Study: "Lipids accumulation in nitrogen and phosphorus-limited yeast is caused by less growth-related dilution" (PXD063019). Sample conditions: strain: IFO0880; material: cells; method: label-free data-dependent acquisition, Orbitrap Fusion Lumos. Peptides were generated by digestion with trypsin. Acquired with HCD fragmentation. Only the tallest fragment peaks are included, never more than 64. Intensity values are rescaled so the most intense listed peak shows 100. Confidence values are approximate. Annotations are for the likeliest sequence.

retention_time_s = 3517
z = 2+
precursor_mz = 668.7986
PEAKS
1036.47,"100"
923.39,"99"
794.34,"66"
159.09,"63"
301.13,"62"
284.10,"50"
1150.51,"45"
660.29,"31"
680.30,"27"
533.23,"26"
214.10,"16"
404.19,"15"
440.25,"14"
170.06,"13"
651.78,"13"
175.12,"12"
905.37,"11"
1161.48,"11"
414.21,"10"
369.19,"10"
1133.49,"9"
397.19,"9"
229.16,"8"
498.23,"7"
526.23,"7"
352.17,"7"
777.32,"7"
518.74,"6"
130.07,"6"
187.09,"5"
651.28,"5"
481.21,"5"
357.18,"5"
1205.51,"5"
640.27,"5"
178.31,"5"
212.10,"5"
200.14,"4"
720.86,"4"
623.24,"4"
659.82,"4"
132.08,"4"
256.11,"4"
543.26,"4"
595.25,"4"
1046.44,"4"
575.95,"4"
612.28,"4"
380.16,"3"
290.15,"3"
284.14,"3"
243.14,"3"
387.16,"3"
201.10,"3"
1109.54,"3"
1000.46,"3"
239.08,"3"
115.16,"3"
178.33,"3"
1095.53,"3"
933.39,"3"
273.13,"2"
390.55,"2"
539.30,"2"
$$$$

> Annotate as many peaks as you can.
- y1, 175.12
- y2, 290.15
- y3, 404.19
- y4, 533.23
- y5, 680.30
- y6, 794.34
- y7, 923.39
- y8, 1036.47
- y8^2, 518.74
- y9, 1150.51
- b2, 301.13
- b3, 414.21
- b4, 543.26
- y3-NH3, 387.16
- y6-NH3, 777.32
- y7-H2O, 905.37
- y9-NH3, 1133.49
- b2-NH3, 284.10
- b3-NH3, 397.19
- b4-NH3, 526.23
- b5-NH3, 640.27
- a2, 273.13
- p-NH3^2, 660.29
- internal IE, 243.14
- internal NIE, 357.18
- imm W, 159.09

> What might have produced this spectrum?
WNIENFENDR - very high

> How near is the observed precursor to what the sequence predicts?
The m/z calculates to 668.7995, so the error is -1.3 ppm.

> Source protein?
Adenylyl cyclase-associated protein (RHTO0S_07e06920g, A0A061AZH9, Rhodotorula toruloides), residues 376 to 385; number of other genes with the same peptide: 1.

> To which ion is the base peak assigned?
m/z 1036.47 represents y8, namely the last 8 residues (IENFENDR), charge 1+.